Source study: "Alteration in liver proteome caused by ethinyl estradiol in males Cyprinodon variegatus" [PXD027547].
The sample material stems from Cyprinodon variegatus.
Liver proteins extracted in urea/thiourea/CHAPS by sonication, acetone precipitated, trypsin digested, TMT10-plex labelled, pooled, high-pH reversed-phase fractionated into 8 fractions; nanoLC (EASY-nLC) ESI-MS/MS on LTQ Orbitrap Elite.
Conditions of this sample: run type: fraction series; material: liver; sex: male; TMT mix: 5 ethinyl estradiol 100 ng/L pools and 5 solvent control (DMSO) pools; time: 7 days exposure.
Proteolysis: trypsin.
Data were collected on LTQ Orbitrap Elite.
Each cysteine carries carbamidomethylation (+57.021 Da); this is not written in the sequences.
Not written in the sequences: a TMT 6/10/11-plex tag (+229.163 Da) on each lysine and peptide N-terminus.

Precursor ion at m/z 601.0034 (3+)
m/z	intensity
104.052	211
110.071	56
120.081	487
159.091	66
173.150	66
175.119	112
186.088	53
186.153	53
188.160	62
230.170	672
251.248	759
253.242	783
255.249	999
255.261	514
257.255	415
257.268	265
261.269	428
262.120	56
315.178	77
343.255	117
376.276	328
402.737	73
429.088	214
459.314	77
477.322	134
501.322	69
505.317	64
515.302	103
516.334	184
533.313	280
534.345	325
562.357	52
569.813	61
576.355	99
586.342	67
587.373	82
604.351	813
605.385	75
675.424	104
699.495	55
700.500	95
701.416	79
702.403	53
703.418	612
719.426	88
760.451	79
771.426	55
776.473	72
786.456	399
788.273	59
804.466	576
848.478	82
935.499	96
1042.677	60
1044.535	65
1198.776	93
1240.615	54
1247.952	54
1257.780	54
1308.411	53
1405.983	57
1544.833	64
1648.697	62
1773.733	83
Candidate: TTTAVTMFNAGTK (99%)
Chemical formula: C73[13C]8H135N17[15N]2O24S
Calculated mass: 1799.9857 Da
Explained intensity: 50%
Bond coverage: 10 of 12
Observed mass: 1799.988 Da
Order not shown by the fragments: T1-T3
Identified fragments:
ion	m/z
immonium M	104.052
immonium F	120.081
internal NA	186.088
cleaved tag	230.170
internal FN	262.120
y1	376.276
y2-H2O	459.314
y2	477.322
a3	505.317
b3-H2O	515.302
y3-H2O	516.334
b3	533.313
y3	534.345
a4	576.355
b4-H2O	586.342
y4-H2O	587.373
b4	604.351
y4	605.385
a5	675.424
y5-H2O	701.416
y5-NH3	702.403
b5	703.418
y5	719.426
a6	776.473
b6-H2O	786.456
b6	804.466
y6-H2O	848.478
b7	935.499